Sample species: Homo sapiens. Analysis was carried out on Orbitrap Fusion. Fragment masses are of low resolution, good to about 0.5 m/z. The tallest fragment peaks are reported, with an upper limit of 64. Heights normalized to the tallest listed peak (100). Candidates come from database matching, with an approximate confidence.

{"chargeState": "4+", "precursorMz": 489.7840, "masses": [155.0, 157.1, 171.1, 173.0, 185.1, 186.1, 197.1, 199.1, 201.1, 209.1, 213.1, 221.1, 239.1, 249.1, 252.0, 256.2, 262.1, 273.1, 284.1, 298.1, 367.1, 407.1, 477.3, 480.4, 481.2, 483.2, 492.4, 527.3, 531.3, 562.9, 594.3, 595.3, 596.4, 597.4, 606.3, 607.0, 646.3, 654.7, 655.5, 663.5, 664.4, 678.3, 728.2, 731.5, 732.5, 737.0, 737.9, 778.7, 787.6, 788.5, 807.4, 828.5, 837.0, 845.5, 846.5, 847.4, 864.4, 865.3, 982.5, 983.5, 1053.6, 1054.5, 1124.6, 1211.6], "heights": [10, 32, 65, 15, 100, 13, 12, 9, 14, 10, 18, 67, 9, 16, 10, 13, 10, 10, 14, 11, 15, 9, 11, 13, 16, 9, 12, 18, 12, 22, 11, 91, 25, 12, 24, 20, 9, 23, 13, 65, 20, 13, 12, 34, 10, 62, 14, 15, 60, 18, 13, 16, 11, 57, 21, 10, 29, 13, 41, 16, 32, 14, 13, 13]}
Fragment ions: [(185.1, "y1"), (298.1, "y2"), (595.3, "y5"), (731.5, "y6"), (845.5, "y7"), (982.5, "y8"), (1053.6, "y9"), (527.3, "y9(2+)"), (1124.6, "y10"), (562.9, "y10(2+)"), (1211.6, "y11"), (606.3, "y11(2+)"), (663.5, "y12(2+)"), (737.0, "y13(2+)"), (787.6, "y14(2+)"), (837.0, "y15(2+)"), (171.1, "b2"), (284.1, "b3"), (256.2, "a3"), (596.4, "y5 iso1"), (732.5, "y6 iso1"), (846.5, "y7 iso1"), (983.5, "y8 iso1"), (1054.5, "y9 iso1")]
Top hit: VALVTFNSAAHNK[Label:13C(6)15N(2)]PSLIR[Label:13C(6)15N(4)]
Certainty: high, 99%
Elemental formula: C75[13C]12H144N20[15N]6O24
Theoretical neutral mass: 1955.1071 Da
Matched intensity: 58%
Taxon: Homo sapiens